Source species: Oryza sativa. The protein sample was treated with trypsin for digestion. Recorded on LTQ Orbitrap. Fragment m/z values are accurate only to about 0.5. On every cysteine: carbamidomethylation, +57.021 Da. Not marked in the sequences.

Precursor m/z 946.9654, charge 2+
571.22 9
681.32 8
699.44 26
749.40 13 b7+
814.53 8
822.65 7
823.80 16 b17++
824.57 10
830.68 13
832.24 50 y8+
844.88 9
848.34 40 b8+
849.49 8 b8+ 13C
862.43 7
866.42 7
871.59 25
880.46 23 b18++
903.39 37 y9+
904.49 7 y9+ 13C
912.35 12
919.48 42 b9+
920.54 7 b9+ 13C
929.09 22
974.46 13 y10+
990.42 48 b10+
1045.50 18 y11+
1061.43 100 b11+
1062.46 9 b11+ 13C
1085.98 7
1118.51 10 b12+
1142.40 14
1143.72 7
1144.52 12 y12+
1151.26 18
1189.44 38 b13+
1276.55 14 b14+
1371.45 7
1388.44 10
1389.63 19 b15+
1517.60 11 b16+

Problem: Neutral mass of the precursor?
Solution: Subtract 1.00728 from the m/z and multiply the result by 2: 1891.916 Da.

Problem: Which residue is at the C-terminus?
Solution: The residue is aspartate (D).

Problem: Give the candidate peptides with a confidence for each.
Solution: {"GKFTAEDVAAAGASLQEID": 0.99}

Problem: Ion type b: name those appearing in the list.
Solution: b7, b8, b9, b10, b11, b12, b13, b14, b15, b16, b17 and b18.